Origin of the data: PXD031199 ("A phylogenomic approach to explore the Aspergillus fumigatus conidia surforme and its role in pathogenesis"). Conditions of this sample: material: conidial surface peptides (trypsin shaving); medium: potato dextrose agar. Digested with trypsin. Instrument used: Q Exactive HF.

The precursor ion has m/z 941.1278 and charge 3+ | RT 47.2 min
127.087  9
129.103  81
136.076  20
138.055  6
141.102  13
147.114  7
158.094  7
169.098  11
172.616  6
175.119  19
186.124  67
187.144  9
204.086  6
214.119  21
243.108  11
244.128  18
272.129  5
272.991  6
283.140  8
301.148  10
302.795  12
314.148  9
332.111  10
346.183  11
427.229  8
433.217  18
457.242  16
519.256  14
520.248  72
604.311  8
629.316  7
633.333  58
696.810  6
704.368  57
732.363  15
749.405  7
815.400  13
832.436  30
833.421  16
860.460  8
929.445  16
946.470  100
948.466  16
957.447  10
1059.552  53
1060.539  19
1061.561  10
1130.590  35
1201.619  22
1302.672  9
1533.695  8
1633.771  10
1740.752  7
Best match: NVKDFGAKGDGVTDDTAAINQAISSGNR
Estimated confidence: 99%
Close rivals: n/a
Mods: none
Calculated monoisotopic mass: 2820.3638 Da
Mass error: -0.8 ppm
Matched intensity: 70%
Bonds covered: 18 of 27
From protein: Exo-beta-1,3-glucanase Exg0 (AFUA_1G14450, E9R226)
Neutral mass: 2820.362 Da
Order not shown by the fragments: N1-V2, K3-D4, G6-A7, G9-V12, T13-D15, G26-N27
Explained peaks: y1 (175.119), y3 (346.183), y4 (433.217), y5 (520.248), y6 (633.333), y7 (704.368), y8 (832.436), y9 (946.470), y10 (1059.552), y11 (1130.590), y12 (1201.619), y13 (1302.672), y16 (1633.771), b2 (214.119), b4 (457.242), b5 (604.311), b7 (732.363), b8 (860.460), y1-17 (158.094), y8-17 (815.400), y9-17 (929.445), a2 (186.124), internal-NQ (243.108), internal-KD (244.128), internal-KGD (301.148), internal-NQA (314.148), internal-TDD (332.111), internal-AINQ (427.229)